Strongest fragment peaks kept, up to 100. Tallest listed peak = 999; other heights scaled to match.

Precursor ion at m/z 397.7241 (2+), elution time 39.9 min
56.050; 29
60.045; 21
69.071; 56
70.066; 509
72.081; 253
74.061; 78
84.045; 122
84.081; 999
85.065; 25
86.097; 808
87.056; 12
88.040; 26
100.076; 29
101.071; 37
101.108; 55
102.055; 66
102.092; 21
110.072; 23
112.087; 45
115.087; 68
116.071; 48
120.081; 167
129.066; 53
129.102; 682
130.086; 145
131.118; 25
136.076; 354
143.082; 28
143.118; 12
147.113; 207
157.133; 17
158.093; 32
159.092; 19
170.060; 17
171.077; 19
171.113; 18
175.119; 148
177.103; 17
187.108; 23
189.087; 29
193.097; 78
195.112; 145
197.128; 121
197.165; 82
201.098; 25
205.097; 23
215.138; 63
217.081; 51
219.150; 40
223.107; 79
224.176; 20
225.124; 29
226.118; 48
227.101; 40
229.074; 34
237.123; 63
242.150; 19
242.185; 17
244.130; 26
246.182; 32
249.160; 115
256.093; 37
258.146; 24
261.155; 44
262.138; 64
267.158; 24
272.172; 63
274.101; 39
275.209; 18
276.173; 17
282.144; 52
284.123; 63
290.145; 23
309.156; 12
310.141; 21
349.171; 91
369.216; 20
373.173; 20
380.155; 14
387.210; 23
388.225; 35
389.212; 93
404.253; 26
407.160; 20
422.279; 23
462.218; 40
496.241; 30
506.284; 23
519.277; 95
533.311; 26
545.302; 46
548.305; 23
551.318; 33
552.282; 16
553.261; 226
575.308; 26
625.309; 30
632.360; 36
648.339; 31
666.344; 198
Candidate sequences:
#1 KLGFSDK | 0.99
PTMs: none
Chemical formula: C36H59N9O11
Error: +0.3 ppm
Bonds covered: 6 of 6
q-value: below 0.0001
Measured neutral mass: 793.434 Da
Peak labels: {"imm S": 60.045, "imm K-NH3": 84.081, "imm L/I": 86.097, "imm D": 88.040, "a1": 101.108, "imm F": 120.081, "y1-H2O": 129.102, "y1-NH3": 130.086, "y1": 147.113, "b2-H2O": 224.176, "b2": 242.185, "y2-H2O": 244.130, "y2": 262.138, "b5²⁺": 267.158, "y3": 349.171, "precursor-NH3²⁺": 389.212, "y4": 496.241, "b5": 533.311, "y5": 553.261, "b6": 648.339, "y6": 666.344}

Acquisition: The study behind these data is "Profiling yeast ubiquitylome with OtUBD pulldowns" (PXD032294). The sample material stems from Saccharomyces cerevisiae. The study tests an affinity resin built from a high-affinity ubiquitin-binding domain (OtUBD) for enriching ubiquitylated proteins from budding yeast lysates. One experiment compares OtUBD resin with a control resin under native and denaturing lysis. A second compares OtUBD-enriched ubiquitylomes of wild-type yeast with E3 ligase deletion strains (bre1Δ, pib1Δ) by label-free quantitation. Sample conditions: material: whole cell lysate, affinity pulldown eluate; medium: YPD; time: mid-exponential phase. Proteins were proteolysed with trypsin. The spectra were recorded on Q Exactive.